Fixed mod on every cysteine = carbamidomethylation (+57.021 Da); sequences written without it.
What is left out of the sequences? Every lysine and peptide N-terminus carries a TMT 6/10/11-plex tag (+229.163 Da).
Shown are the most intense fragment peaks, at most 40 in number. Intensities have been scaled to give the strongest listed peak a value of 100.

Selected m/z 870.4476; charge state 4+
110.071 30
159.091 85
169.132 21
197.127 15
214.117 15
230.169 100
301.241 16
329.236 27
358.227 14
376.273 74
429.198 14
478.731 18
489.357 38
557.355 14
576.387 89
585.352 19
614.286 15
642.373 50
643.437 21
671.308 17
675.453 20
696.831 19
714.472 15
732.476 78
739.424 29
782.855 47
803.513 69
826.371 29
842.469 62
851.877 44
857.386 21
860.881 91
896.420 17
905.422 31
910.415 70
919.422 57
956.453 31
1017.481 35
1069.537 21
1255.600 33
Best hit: SCHGWVLGEHGDSSVPVWSGVNVAGVSLK
Match probability: 0.99
Modified residues: only the fixed ones
Monoisotopic mass: 3477.7869 Da
Precursor error: -7.4 ppm
Cleavages seen: 17 of 28
Measured neutral mass: 3477.761 Da
Specificity: one end was not made by the enzyme
Annotated peaks:
immonium H: 110.071
immonium W: 159.091
int VP-CO: 169.132
int VP: 197.127
int VN: 214.117
whole tag: 230.169
y5-NH3(2+): 358.227
y1: 376.273
b5(2+): 429.198
b6(2+): 478.731
y2: 489.357
y3: 576.387
b3: 614.286
b4: 671.308
y4: 675.453
b10(2+): 696.831
y5-H2O: 714.472
y5: 732.476
b12(2+): 782.855
y6: 803.513
b13(2+): 826.371
b5: 857.386
b14-H2O(2+): 860.881
b15-H2O(2+): 910.415
b15(2+): 919.422
b6: 956.453
b17(2+): 1017.481
b7: 1069.537
b9: 1255.600

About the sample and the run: enzyme=trypsin. Precursor fragmentation: HCD.